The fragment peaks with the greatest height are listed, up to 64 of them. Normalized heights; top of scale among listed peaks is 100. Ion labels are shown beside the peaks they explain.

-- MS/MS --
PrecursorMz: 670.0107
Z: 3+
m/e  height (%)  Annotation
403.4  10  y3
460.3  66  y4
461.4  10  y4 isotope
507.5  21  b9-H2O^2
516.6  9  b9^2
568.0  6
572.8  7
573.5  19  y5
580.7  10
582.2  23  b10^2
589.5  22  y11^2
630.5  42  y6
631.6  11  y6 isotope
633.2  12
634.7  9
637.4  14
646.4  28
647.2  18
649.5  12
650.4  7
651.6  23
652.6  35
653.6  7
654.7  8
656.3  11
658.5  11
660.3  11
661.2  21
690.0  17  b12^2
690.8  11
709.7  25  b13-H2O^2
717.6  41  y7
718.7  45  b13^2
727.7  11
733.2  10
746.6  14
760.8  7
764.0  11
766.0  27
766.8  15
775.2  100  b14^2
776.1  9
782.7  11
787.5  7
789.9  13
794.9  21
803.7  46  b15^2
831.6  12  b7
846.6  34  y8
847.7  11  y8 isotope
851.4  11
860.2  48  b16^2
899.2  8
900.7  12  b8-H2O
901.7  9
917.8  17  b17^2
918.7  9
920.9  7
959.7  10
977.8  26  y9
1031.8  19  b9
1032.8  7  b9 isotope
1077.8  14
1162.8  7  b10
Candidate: GRFDELISLMESGLGLDR
How sure: high
Other contenders: none in contention
Modifications: none
Calculated mass: 2007.0095 Da
Error: +0.4 ppm
Explained intensity: 59%
Measured neutral mass: 2007.010 Da

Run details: The sample was taken from Selaginella moellendorffii. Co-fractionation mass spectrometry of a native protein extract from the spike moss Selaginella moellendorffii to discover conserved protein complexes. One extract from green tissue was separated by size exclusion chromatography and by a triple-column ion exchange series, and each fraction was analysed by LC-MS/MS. Digested with trypsin. Spectra were acquired on Orbitrap Fusion Lumos. MS2 resolution: low (0.5 m/z tolerance).